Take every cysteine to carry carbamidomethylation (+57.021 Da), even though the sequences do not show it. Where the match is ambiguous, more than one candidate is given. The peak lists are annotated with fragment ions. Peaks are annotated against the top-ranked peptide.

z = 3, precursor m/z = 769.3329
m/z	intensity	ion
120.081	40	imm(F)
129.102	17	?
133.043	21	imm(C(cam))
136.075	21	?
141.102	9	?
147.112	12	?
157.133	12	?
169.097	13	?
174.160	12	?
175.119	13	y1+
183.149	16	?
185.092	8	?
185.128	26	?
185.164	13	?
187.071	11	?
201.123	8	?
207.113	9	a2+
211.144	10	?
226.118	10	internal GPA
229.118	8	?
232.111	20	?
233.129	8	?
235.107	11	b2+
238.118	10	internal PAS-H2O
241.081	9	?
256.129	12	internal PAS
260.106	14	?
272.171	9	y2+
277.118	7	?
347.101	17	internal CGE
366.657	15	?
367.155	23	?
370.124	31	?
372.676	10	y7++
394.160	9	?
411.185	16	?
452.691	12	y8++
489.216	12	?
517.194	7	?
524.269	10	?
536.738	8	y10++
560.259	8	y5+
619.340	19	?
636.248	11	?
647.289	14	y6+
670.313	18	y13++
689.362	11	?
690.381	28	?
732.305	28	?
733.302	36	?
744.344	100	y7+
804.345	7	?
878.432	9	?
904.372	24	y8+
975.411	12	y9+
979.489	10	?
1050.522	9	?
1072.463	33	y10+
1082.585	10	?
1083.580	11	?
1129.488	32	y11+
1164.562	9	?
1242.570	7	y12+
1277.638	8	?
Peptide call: SFCGEMPASPLGPACPSAGCPR (0.99)
Calculated monoisotopic mass: 2304.9748 Da; Intensity explained: 43%; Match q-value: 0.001; Taxon: Homo sapiens; Measured neutral mass: 2304.977 Da; Termini: one end was not made by the enzyme; Order taken from the database: S1-F2, C3-S9, A18-C20

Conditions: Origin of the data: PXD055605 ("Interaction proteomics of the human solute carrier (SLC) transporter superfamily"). Species: Homo sapiens. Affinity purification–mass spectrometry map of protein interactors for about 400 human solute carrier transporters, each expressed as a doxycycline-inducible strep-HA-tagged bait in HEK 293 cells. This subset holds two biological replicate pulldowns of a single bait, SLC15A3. Peptides were generated by digestion with trypsin. Acquired on Q Exactive with HCD.